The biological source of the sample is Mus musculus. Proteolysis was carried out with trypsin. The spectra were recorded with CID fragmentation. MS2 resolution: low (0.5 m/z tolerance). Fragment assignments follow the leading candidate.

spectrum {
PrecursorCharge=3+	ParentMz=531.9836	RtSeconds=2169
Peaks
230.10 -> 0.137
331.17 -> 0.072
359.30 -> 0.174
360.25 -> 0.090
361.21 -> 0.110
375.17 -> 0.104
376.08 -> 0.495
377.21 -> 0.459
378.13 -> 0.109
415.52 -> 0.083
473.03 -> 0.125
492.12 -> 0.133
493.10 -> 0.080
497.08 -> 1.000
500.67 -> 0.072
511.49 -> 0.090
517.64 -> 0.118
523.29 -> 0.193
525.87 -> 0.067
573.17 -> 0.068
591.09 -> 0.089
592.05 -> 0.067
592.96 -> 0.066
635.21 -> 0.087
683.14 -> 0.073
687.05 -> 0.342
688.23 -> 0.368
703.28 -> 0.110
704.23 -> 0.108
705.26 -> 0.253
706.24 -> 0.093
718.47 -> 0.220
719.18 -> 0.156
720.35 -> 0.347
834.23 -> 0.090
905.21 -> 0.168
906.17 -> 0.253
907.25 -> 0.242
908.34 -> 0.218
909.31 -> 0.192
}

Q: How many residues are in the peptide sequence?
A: 10 residues long.

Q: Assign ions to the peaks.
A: 359.30 = y1-NH3 | 375.17 = b4++ or y5++ | 376.08 = y1 | 635.21 = y4

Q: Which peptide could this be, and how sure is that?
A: (tmt)-FSERPLATSK(tmt)
Est. probability: 90%

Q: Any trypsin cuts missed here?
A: Count: 0.

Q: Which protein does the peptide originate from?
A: PR domain zinc finger protein 8 (Prdm8, Q8BZ97), residues 333 to 342.

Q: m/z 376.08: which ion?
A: The ion y1 accounts for m/z 376.08: the last residue (K), charge 1+.